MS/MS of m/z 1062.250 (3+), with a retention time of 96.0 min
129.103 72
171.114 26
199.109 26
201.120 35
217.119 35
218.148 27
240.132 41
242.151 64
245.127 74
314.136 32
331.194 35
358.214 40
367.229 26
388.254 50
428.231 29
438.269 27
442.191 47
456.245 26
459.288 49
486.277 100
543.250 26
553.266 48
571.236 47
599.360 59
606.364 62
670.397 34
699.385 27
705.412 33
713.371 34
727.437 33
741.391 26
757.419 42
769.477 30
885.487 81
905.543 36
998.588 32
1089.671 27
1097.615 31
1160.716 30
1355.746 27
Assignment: AAEKPFLQIVSGNPTDQEVAALTVVFAGLAK - 90%
PTMs: none
Formula: C145H234N36O44
Monoisotopic mass: 3183.7180 Da
Matched intensity: 52%
Organism: Corynebacterium glutamicum
Stretches of unproven order: A1-L7, I9-V10, S11-N13, P14-V19, A21-L22, T23-V25, G28-L29, A30-K31
Fragment matches:
129.103 72 y1-18
171.114 26 ?
199.109 26 ?
201.120 35 y2-17
217.119 35 ?
218.148 27 y2
240.132 41 b5-18(2+)
242.151 64 internal-VAA
245.127 74 ?
314.136 32 internal-PTD
331.194 35 ?
358.214 40 internal-PFL
367.229 26 ?
388.254 50 y4
428.231 29 ?
438.269 27 ?
442.191 47 internal-PTDQ
456.245 26 ?
459.288 49 y5
486.277 100 ?
543.250 26 ?
553.266 48 ?
571.236 47 internal-PTDQE
599.360 59 ?
606.364 62 y6
670.397 34 ?
699.385 27 ?
705.412 33 ?
713.371 34 ?
727.437 33 ?
741.391 26 ?
757.419 42 b7
769.477 30 ?
885.487 81 b8
905.543 36 y9
998.588 32 ?
1089.671 27 y11
1097.615 31 b10
1160.716 30 y12
1355.746 27 b13

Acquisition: This one is from Corynebacterium glutamicum ATCC 13032. Sample conditions: strain: ATCC 13032; genotype: wild type; material: cells; medium: glucose minimal medium; time: late exponential phase; treatment: regular iron; dose: 36 µM iron. Peptides were generated by digestion with trypsin. The instrument in this experiment was TripleTOF 6600.